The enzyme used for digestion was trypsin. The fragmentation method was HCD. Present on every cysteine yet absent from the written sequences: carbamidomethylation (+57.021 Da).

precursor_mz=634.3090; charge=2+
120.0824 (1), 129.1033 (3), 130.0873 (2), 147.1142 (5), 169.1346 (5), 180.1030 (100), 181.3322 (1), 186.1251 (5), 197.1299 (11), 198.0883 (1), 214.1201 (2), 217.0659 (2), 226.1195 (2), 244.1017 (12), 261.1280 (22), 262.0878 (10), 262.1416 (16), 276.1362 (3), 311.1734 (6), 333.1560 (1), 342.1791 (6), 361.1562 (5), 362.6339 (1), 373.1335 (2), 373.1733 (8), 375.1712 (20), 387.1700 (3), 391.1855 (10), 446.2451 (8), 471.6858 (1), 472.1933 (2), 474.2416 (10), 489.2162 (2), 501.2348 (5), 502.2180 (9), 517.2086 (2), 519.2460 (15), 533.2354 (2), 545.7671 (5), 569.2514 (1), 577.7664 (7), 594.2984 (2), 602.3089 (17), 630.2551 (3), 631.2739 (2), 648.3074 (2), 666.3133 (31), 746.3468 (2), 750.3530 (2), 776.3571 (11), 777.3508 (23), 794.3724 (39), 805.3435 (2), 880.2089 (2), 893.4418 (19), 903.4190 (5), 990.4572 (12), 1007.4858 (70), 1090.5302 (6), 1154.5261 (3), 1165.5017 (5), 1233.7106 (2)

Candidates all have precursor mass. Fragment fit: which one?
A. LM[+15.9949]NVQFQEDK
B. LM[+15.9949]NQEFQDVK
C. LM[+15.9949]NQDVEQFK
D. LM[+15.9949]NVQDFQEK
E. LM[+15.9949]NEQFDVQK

LM[+15.9949]NVQFQEDK, option A. Matched b and y ions stand at 13 for A, 7 for B, 7 for C, 10 for D and 7 for E.

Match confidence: very high
Peak identities: {"1007.4858": "y8", "794.3724": "y6", "666.3133": "y5", "777.3508": "y6-17", "261.1280": "b2", "375.1712": "b3", "893.4418": "y7", "602.3089": "precursor-64^2", "262.1416": "y2", "519.2460": "y4", "990.4572": "y8-17", "197.1299": "b2-64", "776.3571": "y6-18", "262.0878": "int M[+15.9949]N", "391.1855": "y3", "474.2416": "b4", "502.2180": "y4-17", "446.2451": "a4", "373.1733": "y3-18", "577.7664": "y9^2", "311.1734": "b3-64", "1090.5302": "y9-64", "342.1791": "int NVQ", "545.7671": "y9-64^2", "147.1142": "y1", "501.2348": "y4-18", "361.1562": "int M[+15.9949]NV", "186.1251": "int NV-28", "1154.5261": "y9", "129.1033": "y1-18", "276.1362": "int QF", "214.1201": "int NV", "533.2354": "int QFQE", "648.3074": "y5-18", "130.0873": "y1-17", "489.2162": "int M[+15.9949]NVQ", "569.2514": "y9-17^2", "120.0824": "imm. F"}